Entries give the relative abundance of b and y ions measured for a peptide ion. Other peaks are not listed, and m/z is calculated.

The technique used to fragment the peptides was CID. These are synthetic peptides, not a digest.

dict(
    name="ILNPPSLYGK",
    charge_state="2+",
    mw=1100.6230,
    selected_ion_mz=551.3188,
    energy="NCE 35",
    peaks=[(875.46, 100, "y(8)"), (761.42, 95, "y(7)"), (438.27, 66, "b(4)"), (341.22, 32, "b(3)"), (227.18, 27, "b(2)"), (494.78, 8, "y(9)++"), (664.37, 6, "y(6)"), (381.21, 5, "y(7)++"), (988.55, 3, "y(9)"), (332.69, 2, "y(6)++"), (367.20, 2, "y(3)"), (480.28, 2, "y(4)"), (898.50, 2, "b(8)"), (204.13, 1, "y(2)"), (955.52, 1, "b(9)")]
)

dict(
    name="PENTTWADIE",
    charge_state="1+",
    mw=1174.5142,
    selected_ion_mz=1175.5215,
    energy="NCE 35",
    peaks=[(915.38, 100, "b(8)"), (1028.47, 93, "b(9)"), (729.32, 28, "b(6)"), (800.36, 18, "b(7)"), (442.19, 8, "b(4)"), (543.24, 6, "b(5)"), (633.29, 5, "y(5)"), (949.43, 5, "y(8)"), (341.15, 4, "b(3)"), (734.34, 4, "y(6)"), (835.38, 3, "y(7)"), (1078.47, 1, "y(9)")]
)

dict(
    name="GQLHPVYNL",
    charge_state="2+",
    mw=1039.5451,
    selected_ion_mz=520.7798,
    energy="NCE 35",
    peaks=[(455.23, 100, "b(8)++"), (795.41, 59, "b(7)"), (909.46, 46, "b(8)"), (632.35, 44, "b(6)"), (605.33, 37, "y(5)"), (436.23, 35, "b(4)"), (246.14, 22, "y(2)"), (492.27, 22, "y(8)++"), (409.21, 20, "y(3)"), (508.28, 12, "y(4)"), (428.24, 10, "y(7)++"), (742.39, 10, "y(6)"), (398.21, 9, "b(7)++"), (855.47, 9, "y(7)"), (299.17, 5, "b(3)"), (186.09, 4, "b(2)"), (218.62, 3, "b(4)++"), (316.68, 2, "b(6)++"), (267.15, 1, "b(5)++"), (371.70, 1, "y(6)++")]
)

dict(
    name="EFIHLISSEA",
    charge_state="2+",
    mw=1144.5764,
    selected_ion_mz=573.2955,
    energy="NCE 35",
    peaks=[(528.77, 100, "b(9)++"), (393.16, 83, "y(4)"), (753.43, 81, "b(6)"), (840.46, 20, "b(7)"), (306.13, 14, "y(3)"), (219.10, 13, "y(2)"), (506.25, 12, "y(5)"), (927.49, 11, "b(8)"), (527.26, 9, "b(4)"), (508.77, 7, "y(9)++"), (640.35, 6, "b(5)"), (756.39, 6, "y(7)"), (277.12, 4, "b(2)"), (378.70, 3, "y(7)++"), (390.20, 3, "b(3)"), (619.33, 3, "y(6)"), (869.47, 3, "y(8)"), (420.73, 2, "b(7)++"), (464.25, 2, "b(8)++"), (1056.54, 2, "b(9)"), (435.24, 1, "y(8)++")]
)

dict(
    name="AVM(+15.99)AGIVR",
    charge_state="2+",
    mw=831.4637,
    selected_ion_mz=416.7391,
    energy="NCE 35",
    peaks=[(331.69, 100, "y(6)++"), (662.37, 90, "y(6)"), (515.33, 64, "y(5)"), (444.29, 52, "y(4)"), (389.19, 47, "b(4)"), (318.15, 38, "b(3)"), (171.11, 24, "b(2)"), (559.29, 16, "b(6)"), (381.22, 13, "y(7)++"), (274.19, 10, "y(2)"), (387.27, 9, "y(3)"), (175.12, 8, "y(1)"), (658.36, 7, "b(7)"), (446.21, 5, "b(5)")]
)

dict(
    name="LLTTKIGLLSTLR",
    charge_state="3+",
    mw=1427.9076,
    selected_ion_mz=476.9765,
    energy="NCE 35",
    peaks=[(601.88, 100, "y(11)++"), (227.18, 13, "b(2)"), (551.35, 5, "y(10)++"), (658.42, 4, "y(12)++"), (476.28, 3, "y(4)"), (295.19, 2, "y(5)++"), (389.25, 2, "y(3)"), (589.37, 2, "y(5)"), (328.22, 1, "b(3)"), (436.78, 1, "y(8)++"), (477.32, 1, "b(9)++"), (840.56, 1, "b(8)")]
)

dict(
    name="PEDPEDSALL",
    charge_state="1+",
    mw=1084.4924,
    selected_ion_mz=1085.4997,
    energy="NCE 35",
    peaks=[(954.41, 100, "b(9)"), (683.25, 52, "b(6)"), (841.32, 48, "b(8)"), (744.38, 36, "y(7)"), (342.13, 24, "b(3)"), (770.28, 19, "b(7)"), (568.22, 12, "b(5)"), (859.40, 7, "y(8)"), (439.18, 1, "b(4)")]
)